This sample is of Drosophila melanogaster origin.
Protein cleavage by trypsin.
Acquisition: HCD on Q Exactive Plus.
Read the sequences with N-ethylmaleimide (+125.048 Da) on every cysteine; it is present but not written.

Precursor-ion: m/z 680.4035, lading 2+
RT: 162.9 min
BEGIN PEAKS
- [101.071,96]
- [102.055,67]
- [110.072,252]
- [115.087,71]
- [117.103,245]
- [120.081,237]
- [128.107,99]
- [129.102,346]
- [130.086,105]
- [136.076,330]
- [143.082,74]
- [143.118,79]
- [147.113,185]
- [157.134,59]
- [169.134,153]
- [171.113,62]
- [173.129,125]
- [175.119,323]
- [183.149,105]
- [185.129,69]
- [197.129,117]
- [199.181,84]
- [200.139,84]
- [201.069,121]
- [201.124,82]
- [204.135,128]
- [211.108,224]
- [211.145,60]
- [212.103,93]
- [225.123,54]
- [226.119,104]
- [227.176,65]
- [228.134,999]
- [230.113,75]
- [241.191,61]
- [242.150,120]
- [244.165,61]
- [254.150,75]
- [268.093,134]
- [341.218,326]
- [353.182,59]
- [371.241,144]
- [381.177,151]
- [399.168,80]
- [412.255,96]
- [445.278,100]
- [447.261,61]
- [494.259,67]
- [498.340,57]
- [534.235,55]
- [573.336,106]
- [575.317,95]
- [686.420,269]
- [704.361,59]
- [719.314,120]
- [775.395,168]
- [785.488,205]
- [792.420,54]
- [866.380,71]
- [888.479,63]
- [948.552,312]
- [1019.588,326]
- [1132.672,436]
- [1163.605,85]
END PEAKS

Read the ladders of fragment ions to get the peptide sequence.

Since the precursor at m/z 680.4035 has charge 2+, its neutral mass is 1358.792 Da.

y series, read from the C-terminus, starting from water plus a proton (19.018):
y1 147.113: +128.095 = K
y2 204.135: +57.022 = G
y4 445.278: +241.143 = a gap that fits L/I + Q (order open)
y5 573.336: +128.058 = Q
y6 686.420: +113.084 = L/I
y7 785.488: +99.068 = V
y8 948.552: +163.064 = Y
y9 1019.588: +71.036 = A
y10 1132.672: +113.084 = L/I
Final y -> MH+: 227.13 = a gap that fits A + R, or L/I + N, or Q + V (order open)

Here is the b series, read from the N-terminus and starting from a proton (1.007):
b2 228.134: +227.127 = a gap that fits A + R, or L/I + N, or Q + V (order open)
b3 341.218: +113.084 = L/I
b4 412.255: +71.037 = A
b5 575.317: +163.062 = Y

So far the sequence reads {227.127}LAYVLQ{241.143}GK, with masses in place of the unread parts. Each L may be isoleucine.

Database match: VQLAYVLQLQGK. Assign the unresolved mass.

227.127: VQ, 227.127 by calculation
241.143: LQ, 241.143 by calculation
The peptide's calculated mass is 1358.792 Da.

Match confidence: 99%
Identified fragments: b2 228.134, y10 1132.672, y1-18 129.102, Imm-Y 136.076, y9 1019.588, b3 341.218, y8 948.552, y6 686.420, b2-17 211.108, y7 785.488, y1 147.113, y2 204.135, internal-QL 242.150, y5 573.336, y1-17 130.086, y4 445.278, Imm-Q 101.071, b4 412.255, b5 575.317, a2 200.139, internal-LA 185.129, internal-LAYV 447.261, internal-LA-28 157.134